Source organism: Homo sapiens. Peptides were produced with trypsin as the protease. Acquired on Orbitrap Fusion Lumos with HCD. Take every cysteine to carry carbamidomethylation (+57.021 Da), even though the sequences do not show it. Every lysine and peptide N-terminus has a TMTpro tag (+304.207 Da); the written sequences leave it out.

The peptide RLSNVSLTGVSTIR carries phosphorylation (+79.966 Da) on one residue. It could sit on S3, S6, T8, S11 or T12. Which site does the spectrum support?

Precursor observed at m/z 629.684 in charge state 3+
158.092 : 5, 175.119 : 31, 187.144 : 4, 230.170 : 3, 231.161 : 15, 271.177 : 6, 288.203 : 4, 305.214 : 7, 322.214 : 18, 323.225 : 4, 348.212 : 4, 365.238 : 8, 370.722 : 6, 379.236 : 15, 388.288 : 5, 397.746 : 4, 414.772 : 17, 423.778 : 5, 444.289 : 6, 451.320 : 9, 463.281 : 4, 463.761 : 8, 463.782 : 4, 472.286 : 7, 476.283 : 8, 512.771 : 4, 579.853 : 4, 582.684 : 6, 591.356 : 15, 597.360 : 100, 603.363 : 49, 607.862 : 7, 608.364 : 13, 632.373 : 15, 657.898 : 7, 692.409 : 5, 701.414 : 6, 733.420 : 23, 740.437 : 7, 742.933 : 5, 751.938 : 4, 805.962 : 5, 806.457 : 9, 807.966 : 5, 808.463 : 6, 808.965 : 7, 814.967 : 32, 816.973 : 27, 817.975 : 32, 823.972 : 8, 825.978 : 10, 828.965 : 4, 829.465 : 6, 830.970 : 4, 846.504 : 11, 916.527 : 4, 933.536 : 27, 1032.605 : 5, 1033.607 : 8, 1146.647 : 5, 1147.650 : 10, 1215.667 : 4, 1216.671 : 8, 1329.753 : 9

Localized to S3: RLS(ph)NVSLTGVSTIR. Take y9 at 933.536, y10 at 1032.605 and y11 at 1146.647: this evidence fits S3 and not S6. The site that agrees with y7 at 733.420, y8 at 846.504 and y9 at 933.536 is S3 and not T8. With the modification on S3 there is a fit to y6 at 632.373, y7 at 733.420 and y9 at 933.536; with it on S11 there is not.

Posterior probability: 0.99
Labelled peaks: y1-NH3 158.092, y1 175.119, b1²⁺ 231.161, y2-NH3 271.177, y2 288.203, tag ion 305.214, b3-H3PO4²⁺ 322.214, b4-H3PO4²⁺ 379.236, b6-H3PO4²⁺ 472.286, y4 476.283, b9-H3PO4²⁺ 607.862, y6 632.373, y7 733.420, y8 846.504, y9 933.536, y10 1032.605, y11 1146.647, y12-H3PO4 1215.667